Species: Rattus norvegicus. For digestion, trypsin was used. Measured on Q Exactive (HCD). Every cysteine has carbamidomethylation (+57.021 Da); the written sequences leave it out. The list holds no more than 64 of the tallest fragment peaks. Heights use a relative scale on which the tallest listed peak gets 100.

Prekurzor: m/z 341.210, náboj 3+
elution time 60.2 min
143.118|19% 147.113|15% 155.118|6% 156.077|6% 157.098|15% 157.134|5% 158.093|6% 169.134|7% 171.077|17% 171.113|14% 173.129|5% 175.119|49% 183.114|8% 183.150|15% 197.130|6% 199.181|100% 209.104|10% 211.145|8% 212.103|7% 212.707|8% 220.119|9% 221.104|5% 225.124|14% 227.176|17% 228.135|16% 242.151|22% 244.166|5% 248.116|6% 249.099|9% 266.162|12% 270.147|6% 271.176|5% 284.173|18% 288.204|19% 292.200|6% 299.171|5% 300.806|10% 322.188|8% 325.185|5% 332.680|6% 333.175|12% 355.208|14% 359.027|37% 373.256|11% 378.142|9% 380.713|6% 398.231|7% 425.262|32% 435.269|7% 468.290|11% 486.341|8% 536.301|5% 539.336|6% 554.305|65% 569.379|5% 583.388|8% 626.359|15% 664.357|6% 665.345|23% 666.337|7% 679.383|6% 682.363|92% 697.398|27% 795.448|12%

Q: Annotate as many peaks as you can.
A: 175.119 y1, 288.204 y2, 425.262 y3, 554.305 y4, 682.363 y5, 795.448 y6, 398.231 y6^2, 227.176 b2, 158.093 y1-NH3, 271.176 y2-NH3, 664.357 y5-H2O, 332.680 y5-H2O^2, 333.175 y5-NH3^2, 199.181 a2, 242.151 internal LQ

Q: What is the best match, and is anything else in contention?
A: ILLQEHIR
Chance of being right: 0.99

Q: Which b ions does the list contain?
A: b2.

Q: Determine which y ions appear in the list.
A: y1, y2, y3, y4, y5 and y6.